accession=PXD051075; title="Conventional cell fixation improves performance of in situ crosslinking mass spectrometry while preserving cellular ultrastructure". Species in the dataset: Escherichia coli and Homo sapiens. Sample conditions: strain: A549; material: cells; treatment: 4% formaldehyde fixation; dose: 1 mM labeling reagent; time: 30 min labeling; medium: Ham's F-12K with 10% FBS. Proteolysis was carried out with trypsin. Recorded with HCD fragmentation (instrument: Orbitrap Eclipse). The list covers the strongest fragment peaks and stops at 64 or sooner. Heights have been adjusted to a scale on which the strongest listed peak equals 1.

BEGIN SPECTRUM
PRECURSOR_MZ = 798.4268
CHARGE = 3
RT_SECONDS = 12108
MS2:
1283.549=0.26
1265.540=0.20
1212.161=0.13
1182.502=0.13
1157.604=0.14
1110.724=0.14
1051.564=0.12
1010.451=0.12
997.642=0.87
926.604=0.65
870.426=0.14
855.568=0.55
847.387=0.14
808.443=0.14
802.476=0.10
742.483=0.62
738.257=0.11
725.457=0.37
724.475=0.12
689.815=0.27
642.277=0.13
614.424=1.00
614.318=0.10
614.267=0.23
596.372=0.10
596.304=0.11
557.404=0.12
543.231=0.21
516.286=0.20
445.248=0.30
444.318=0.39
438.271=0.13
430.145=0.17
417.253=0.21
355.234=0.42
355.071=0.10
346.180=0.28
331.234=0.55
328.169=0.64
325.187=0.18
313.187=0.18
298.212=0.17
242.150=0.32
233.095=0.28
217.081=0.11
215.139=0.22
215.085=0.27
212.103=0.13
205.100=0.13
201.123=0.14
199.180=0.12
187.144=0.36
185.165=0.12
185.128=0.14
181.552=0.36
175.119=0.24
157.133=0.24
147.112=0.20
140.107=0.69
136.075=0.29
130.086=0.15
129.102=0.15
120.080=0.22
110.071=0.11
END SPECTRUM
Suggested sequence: MTLVASEDYGDTLAAIQGLLK[Propionyl]K
How sure: 0.90
Could also be: -
Elemental formula: C106H177N25O35S
Share of listed intensity explained: 67%
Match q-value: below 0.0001
Taxon: Homo sapiens
Neutral mass: 2392.259 Da
Residues whose order the peaks leave open: M1-T2, S6-D8, G10-D11
Marked peaks:
y1-H2O 129.102
y1-NH3 130.086
imm Y 136.075
y1 147.112
internal LA-CO 157.133
internal LA 185.128
internal TL-CO 187.144
a2 205.100
b2-H2O 215.085
internal TL 215.139
internal SE 217.081
b2 233.095
internal IQ 242.150
internal LK[Propionyl] 298.212
internal AIQ 313.187
b3-H2O 328.169
y2 331.234
b3 346.180
a4 417.253
y3 444.318
b4 445.248
b5 516.286
y4 557.404
y5 614.424
y6-NH3 725.457
y6 742.483
b8 847.387
y7 855.568
y8 926.604
y9 997.642
b9 1010.451
y10 1110.724
b11 1182.502
b12-H2O 1265.540
b12 1283.549